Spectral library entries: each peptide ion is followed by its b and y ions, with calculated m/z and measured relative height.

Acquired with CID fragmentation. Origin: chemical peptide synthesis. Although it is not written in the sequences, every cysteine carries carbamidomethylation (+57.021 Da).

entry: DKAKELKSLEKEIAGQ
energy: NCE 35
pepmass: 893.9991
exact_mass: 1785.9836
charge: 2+
mz: [275.135, 315.166, 388.219, 443.261, 444.245, 507.303, 517.262, 572.304, 608.351, 635.872, 645.357, 685.388, 700.393, 736.920, 756.935, 772.438, 774.399, 792.454, 813.483, 820.965, 836.486, 887.483, 900.515, 974.515, 1013.599, 1102.610, 1142.642, 1215.694, 1270.737, 1344.737, 1399.779, 1472.832, 1512.863, 1543.869, 1583.900, 1640.922, 1671.964]
int: [19, 44, 46, 66, 18, 5, 44, 78, 6, 86, 191, 262, 156, 116, 599, 249, 217, 860, 312, 999, 824, 9, 48, 403, 196, 241, 296, 251, 164, 141, 109, 38, 92, 22, 18, 30, 1]
ann: ["y3", "b3", "y4", "b4", "y8 2+", "b9 2+", "y5", "b5", "y11 2+", "b11 2+", "y6", "b6", "b12 2+", "y13 2+", "b13 2+", "y14 2+", "y7", "b14 2+", "b7", "b15 2+", "y15 2+", "y8", "b8", "y9", "b9", "y10", "b10", "y11", "b11", "y12", "b12", "y13", "b13", "y14", "b14", "b15", "y15"]

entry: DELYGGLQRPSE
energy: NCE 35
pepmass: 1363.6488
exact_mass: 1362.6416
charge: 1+
mz: [488.246, 521.224, 578.246, 616.305, 635.267, 729.389, 748.351, 786.410, 843.432, 876.410, 1006.495, 1032.511, 1119.579, 1129.564, 1216.596, 1248.622]
int: [9, 3, 1, 8, 7, 11, 16, 24, 35, 10, 34, 173, 412, 7, 41, 999]
ann: ["y4", "b4", "b5", "y5", "b6", "y6", "b7", "y7", "y8", "b8", "y9", "b9", "y10", "b10", "b11", "y11"]

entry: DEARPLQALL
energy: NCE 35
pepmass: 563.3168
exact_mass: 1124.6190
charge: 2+
mz: [245.077, 245.186, 285.138, 316.114, 316.223, 405.709, 405.763, 441.227, 441.282, 444.282, 472.215, 497.769, 505.803, 557.366, 569.268, 654.419, 682.352, 810.410, 810.520, 881.448, 881.557, 994.532, 1010.599]
int: [26, 26, 2, 16, 16, 6, 6, 121, 121, 10, 39, 999, 11, 4, 1, 31, 14, 56, 56, 120, 120, 31, 1]
ann: ["b2", "y2", "b5 2+", "b3", "y3", "b7 2+", "y7 2+", "b8 2+", "y8 2+", "y4", "b4", "b9 2+", "y9 2+", "y5", "b5", "y6", "b6", "b7", "y7", "b8", "y8", "b9", "y9"]

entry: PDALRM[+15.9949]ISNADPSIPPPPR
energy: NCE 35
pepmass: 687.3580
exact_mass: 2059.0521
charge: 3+
mz: [213.087, 233.642, 272.172, 277.158, 282.169, 284.124, 338.711, 369.224, 382.227, 397.208, 407.218, 430.753, 450.734, 466.277, 488.267, 507.755, 543.274, 553.309, 563.330, 580.807, 600.788, 624.323, 649.314, 676.414, 680.865, 692.830, 700.345, 749.372, 754.382, 763.446, 797.898, 813.429, 832.433, 846.425, 860.499, 894.951, 900.461, 924.493, 975.526, 982.007, 1014.504, 1046.563, 1085.541, 1160.606, 1200.568, 1247.638, 1297.620, 1384.653, 1497.737]
int: [5, 27, 7, 6, 260, 9, 15, 40, 5, 7, 6, 154, 11, 82, 11, 21, 53, 25, 999, 17, 381, 21, 380, 50, 369, 25, 13, 511, 9, 84, 23, 23, 10, 15, 194, 13, 25, 17, 21, 6, 14, 7, 16, 7, 163, 2, 4, 11, 65]
ann: ["b2", "y4 2+", "y2", "b5 2+", "y5 2+", "b3", "y6 2+", "y3", "y7 2+", "b4", "b7 2+", "y8 2+", "b8 2+", "y4", "y9 2+", "b9 2+", "b10 2+", "b5", "y5", "y11 2+", "b11 2+", "y12 2+", "b12 2+", "y6", "y13 2+", "b13 2+", "b6", "b14 2+", "y14 2+", "y7", "b15 2+", "b7", "y15 2+", "b16 2+", "y8", "b17 2+", "b8", "y17 2+", "y9", "y18 2+", "b9", "y10", "b10", "y11", "b11", "y12", "b12", "b13", "b14"]

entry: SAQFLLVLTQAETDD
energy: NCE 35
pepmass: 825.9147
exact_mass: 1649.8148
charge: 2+
mz: [249.072, 287.135, 350.119, 434.203, 479.162, 547.287, 550.199, 660.372, 678.258, 759.440, 779.305, 872.524, 892.389, 973.572, 991.458, 1101.630, 1104.542, 1172.667, 1217.626, 1301.710, 1364.694, 1402.758]
int: [20, 6, 25, 21, 11, 96, 44, 269, 86, 999, 315, 239, 607, 106, 327, 44, 93, 30, 40, 62, 11, 49]
ann: ["y2", "b3", "y3", "b4", "y4", "b5", "y5", "b6", "y6", "b7", "y7", "b8", "y8", "b9", "y9", "b10", "y10", "b11", "y11", "b12", "y12", "b13"]

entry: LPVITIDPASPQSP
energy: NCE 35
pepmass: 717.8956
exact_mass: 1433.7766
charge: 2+
mz: [203.103, 211.144, 310.213, 331.161, 423.297, 428.214, 515.246, 524.344, 586.283, 637.428, 683.336, 752.455, 798.363, 849.508, 911.447, 920.545, 1007.577, 1012.495, 1104.630, 1125.579, 1224.647, 1232.688, 1319.721, 1321.700]
int: [10, 3, 36, 9, 45, 556, 124, 36, 17, 231, 299, 334, 254, 8, 19, 186, 999, 60, 8, 48, 1, 181, 252, 19]
ann: ["y2", "b2", "b3", "y3", "b4", "y4", "y5", "b5", "y6", "b6", "y7", "b7", "y8", "b8", "y9", "b9", "b10", "y10", "b11", "y11", "y12", "b12", "b13", "y13"]

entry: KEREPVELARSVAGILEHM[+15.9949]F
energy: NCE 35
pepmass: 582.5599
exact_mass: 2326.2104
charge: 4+
mz: [166.086, 214.119, 258.145, 272.148, 313.122, 320.674, 346.657, 351.529, 370.208, 403.199, 403.563, 414.246, 425.889, 434.730, 449.568, 450.181, 465.597, 467.229, 487.262, 489.276, 491.272, 508.283, 516.763, 530.277, 543.289, 545.977, 560.279, 579.223, 583.672, 595.650, 604.841, 626.686, 638.329, 638.664, 640.341, 648.357, 673.848, 690.698, 692.307, 697.891, 721.384, 730.390, 733.712, 739.410, 761.920, 794.911, 805.391, 818.462, 844.445, 862.413, 868.452, 875.005, 892.972, 933.450, 939.526, 957.493, 981.536, 1008.055, 1032.518, 1035.544, 1052.573, 1081.573, 1100.065, 1119.550, 1208.675]
int: [13, 3, 11, 28, 228, 16, 137, 7, 183, 36, 36, 56, 20, 89, 3, 163, 58, 20, 10, 126, 66, 88, 15, 106, 87, 259, 24, 1, 12, 54, 14, 239, 43, 43, 35, 52, 178, 119, 517, 120, 100, 243, 681, 62, 999, 427, 48, 899, 37, 75, 20, 172, 69, 31, 500, 2, 8, 2, 4, 5, 5, 1, 1, 2, 1]
ann: ["y1", "b5 3+", "b2", "b4 2+", "y2", "b5 2+", "y5 2+", "b9 3+", "b6 2+", "y6 2+", "b10 3+", "b3", "y11 3+", "b7 2+", "y12 3+", "y3", "b12 3+", "y8 2+", "y13 3+", "b13 3+", "b8 2+", "b14 3+", "y9 2+", "y14 3+", "b4", "b15 3+", "y10 2+", "y4", "b16 3+", "y16 3+", "b10 2+", "b17 3+", "y11 2+", "y17 3+", "b5", "b11 2+", "y12 2+", "y18 3+", "y5", "b12 2+", "b19 3+", "y13 2+", "y19 3+", "b6", "b14 2+", "y14 2+", "y6", "b15 2+", "y15 2+", "y7", "b7", "b16 2+", "y16 2+", "y8", "b17 2+", "y17 2+", "b8", "b18 2+", "y9", "y18 2+", "b9", "b19 2+", "y19 2+", "y10", "b10"]

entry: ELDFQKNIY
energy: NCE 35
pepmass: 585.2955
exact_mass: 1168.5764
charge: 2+
mz: [182.081, 243.134, 269.155, 295.165, 333.184, 358.161, 381.195, 406.719, 409.208, 438.217, 464.232, 494.759, 505.229, 537.303, 633.288, 665.362, 761.383, 812.430, 875.426, 927.457, 988.510, 1040.541]
int: [356, 48, 1, 90, 1, 29, 6, 42, 20, 176, 17, 853, 34, 186, 111, 147, 80, 92, 382, 188, 999, 4]
ann: ["y1", "b2", "y4 2+", "y2", "y5 2+", "b3", "b6 2+", "y6 2+", "y3", "b7 2+", "y7 2+", "b8 2+", "b4", "y4", "b5", "y5", "b6", "y6", "b7", "y7", "b8", "y8"]

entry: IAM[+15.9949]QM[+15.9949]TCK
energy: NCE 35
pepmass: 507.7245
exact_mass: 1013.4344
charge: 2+
mz: [147.113, 185.128, 278.117, 307.143, 332.164, 342.146, 408.191, 415.664, 451.182, 460.222, 555.227, 607.258, 683.285, 708.305, 830.320, 868.336, 901.358]
int: [40, 149, 9, 89, 85, 12, 164, 999, 614, 41, 141, 69, 464, 62, 469, 174, 178]
ann: ["y1", "b2", "y4 2+", "y2", "b3", "y5 2+", "y3", "y6 2+", "y7 2+", "b4", "y4", "b5", "y5", "b6", "y6", "b7", "y7"]

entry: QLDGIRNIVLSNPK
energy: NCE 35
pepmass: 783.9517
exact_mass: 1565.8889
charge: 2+
mz: [242.150, 244.166, 357.177, 358.208, 385.742, 399.217, 414.198, 445.241, 455.759, 505.293, 527.282, 558.325, 605.867, 657.393, 662.373, 663.380, 683.383, 710.899, 719.922, 770.477, 797.426, 884.520, 910.510, 1009.579, 1040.621, 1122.663, 1153.705, 1209.695, 1210.727, 1323.738, 1325.754, 1420.791, 1438.838]
int: [8, 93, 12, 35, 9, 3, 11, 83, 26, 17, 10, 114, 999, 52, 11, 53, 26, 32, 64, 16, 13, 36, 62, 159, 10, 200, 5, 109, 87, 353, 29, 15, 18]
ann: ["b2", "y2", "b3", "y3", "y7 2+", "b7 2+", "b4", "y4", "b8 2+", "b9 2+", "b5", "y5", "y11 2+", "y6", "b12 2+", "y12 2+", "b6", "b13 2+", "y13 2+", "y7", "b7", "y8", "b8", "b9", "y9", "b10", "y10", "b11", "y11", "b12", "y12", "b13", "y13"]

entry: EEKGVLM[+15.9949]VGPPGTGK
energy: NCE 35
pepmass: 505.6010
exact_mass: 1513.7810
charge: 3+
mz: [147.113, 194.097, 204.134, 230.132, 259.092, 272.142, 278.658, 307.169, 328.684, 356.703, 362.203, 387.187, 402.202, 430.221, 444.209, 451.736, 459.256, 480.247, 486.763, 528.773, 536.297, 543.277, 556.309, 564.808, 577.300, 613.330, 628.855, 656.334, 656.361, 684.845, 693.376, 712.399, 803.397, 859.434, 902.465, 959.487]
int: [5, 1, 8, 10, 7, 12, 142, 164, 4, 112, 12, 11, 52, 236, 19, 87, 89, 235, 200, 11, 6, 17, 999, 24, 27, 516, 32, 45, 45, 42, 20, 313, 27, 10, 5, 11]
ann: ["y1", "b3 2+", "y2", "y5 2+", "b2", "b5 2+", "y6 2+", "y7 2+", "b6 2+", "y8 2+", "y4", "b3", "b7 2+", "y9 2+", "b4", "b8 2+", "y5", "b9 2+", "y10 2+", "b10 2+", "y11 2+", "b5", "y6", "y12 2+", "b11 2+", "y7", "y13 2+", "b13 2+", "b6", "b14 2+", "y14 2+", "y8", "b7", "y9", "b8", "b9"]

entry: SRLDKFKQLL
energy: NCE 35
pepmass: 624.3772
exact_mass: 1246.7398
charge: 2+
mz: [244.140, 245.186, 357.224, 373.245, 374.211, 438.259, 472.251, 501.340, 502.288, 502.811, 558.830, 600.346, 648.408, 747.415, 776.503, 875.510, 891.530, 1003.568, 1004.614, 1116.652]
int: [21, 19, 16, 25, 12, 117, 250, 67, 212, 72, 999, 91, 28, 51, 95, 217, 9, 17, 29, 4]
ann: ["b2", "y2", "b3", "y3", "b6 2+", "b7 2+", "b4", "y4", "b8 2+", "y8 2+", "b9 2+", "b5", "y5", "b6", "y6", "b7", "y7", "b8", "y8", "b9"]

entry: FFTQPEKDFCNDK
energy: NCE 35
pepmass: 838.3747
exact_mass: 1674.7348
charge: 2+
mz: [262.140, 295.144, 376.183, 396.192, 463.705, 497.237, 524.250, 528.227, 536.213, 576.753, 621.303, 640.782, 650.787, 683.282, 691.306, 750.346, 764.840, 765.322, 798.309, 878.441, 926.404, 993.468, 1055.446, 1140.536, 1152.499, 1280.558, 1300.567, 1381.605, 1414.610, 1528.674, 1529.637]
int: [7, 76, 21, 52, 6, 2, 29, 5, 30, 105, 10, 13, 2, 278, 219, 20, 92, 92, 109, 13, 92, 178, 27, 37, 999, 15, 31, 51, 24, 1, 60]
ann: ["y2", "b2", "y3", "b3", "y7 2+", "b8 2+", "b4", "y8 2+", "y4", "y9 2+", "b5", "y10 2+", "b10 2+", "y5", "y11 2+", "b6", "y12 2+", "b12 2+", "y6", "b7", "y7", "b8", "y8", "b9", "y9", "y10", "b10", "y11", "b11", "y12", "b12"]